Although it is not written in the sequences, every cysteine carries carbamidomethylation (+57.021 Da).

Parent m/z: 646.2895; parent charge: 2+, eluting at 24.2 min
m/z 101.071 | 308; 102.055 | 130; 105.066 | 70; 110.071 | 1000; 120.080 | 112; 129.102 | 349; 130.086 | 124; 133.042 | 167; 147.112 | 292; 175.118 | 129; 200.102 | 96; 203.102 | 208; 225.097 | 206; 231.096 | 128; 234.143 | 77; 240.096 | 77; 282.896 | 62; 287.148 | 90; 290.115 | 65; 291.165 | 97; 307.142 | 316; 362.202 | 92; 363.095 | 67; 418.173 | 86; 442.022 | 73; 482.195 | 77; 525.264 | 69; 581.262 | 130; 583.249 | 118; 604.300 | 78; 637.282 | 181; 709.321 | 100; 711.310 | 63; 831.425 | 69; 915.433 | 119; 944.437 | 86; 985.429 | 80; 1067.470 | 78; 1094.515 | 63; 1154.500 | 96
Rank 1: HSEQVQFECK
Match probability: 99%
Modified residues: only the fixed ones
Calculated monoisotopic mass: 1290.5663 Da
Matched intensity: 70%
Stretches of unproven order: E3-Q4, F7-E8
Peaks accounted for:
imm Q	101.071
imm E	102.055
imm H	110.071
imm F	120.080
y1-18	129.102
y1-17	130.086
imm C(cam)	133.042
y1	147.112
b2	225.097
y2-17	290.115
y2	307.142
y3-18	418.173
b4	482.195
b5	581.262
y4	583.249
precursor-18^2	637.282
b6	709.321
y5	711.310
b8	985.429
y8	1067.470
y9	1154.500

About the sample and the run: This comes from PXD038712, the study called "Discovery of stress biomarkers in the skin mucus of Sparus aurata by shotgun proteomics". Sample source (organism): Sparus aurata. Enzyme used for proteolysis: trypsin. Which instrument? Q Exactive.